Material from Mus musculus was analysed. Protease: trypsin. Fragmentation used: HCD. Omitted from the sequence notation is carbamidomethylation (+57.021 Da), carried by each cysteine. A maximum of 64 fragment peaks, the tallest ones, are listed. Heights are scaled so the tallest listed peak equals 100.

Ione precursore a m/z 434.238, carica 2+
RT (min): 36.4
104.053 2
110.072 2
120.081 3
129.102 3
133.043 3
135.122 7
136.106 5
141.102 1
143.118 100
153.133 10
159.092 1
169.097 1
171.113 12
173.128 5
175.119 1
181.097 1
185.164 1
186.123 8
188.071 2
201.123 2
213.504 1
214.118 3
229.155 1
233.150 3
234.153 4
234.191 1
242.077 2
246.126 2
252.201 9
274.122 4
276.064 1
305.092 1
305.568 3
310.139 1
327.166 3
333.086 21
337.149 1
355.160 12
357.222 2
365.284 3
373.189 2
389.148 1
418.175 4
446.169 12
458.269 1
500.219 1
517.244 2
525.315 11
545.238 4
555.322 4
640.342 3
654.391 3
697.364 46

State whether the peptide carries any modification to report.
Yes, it is modified: a heavy SILAC label on K8.

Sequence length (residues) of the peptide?
It has 8 residues.

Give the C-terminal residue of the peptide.
That is lysine (K).

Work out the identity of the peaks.
153.133 = y1 +K[Label:13C(6)] | 252.201 = y2 +V | 365.284 = y3 +L | 525.315 = y4 +C | 640.342 = y5 +D | 697.364 = y6 +G | 171.113 = b2 +GL | 135.122 = y1-H2O | 136.106 = y1-NH3 | 234.191 = y2-H2O | 143.118 = a2 | 246.126 = internal CL-CO | 274.122 = internal CL | 276.064 = internal DC | 333.086 = internal GDC | 373.189 = internal CLV | 389.148 = internal DCL | 446.169 = internal LGDC | 133.043 = imm. C(cam)

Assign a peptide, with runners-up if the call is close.
#1 GLGDCLVK[Label:13C(6)] (prob. 99%)

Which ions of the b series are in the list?
b2.

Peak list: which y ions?
y1, y2, y3, y4, y5 and y6.

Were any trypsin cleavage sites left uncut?
No, none.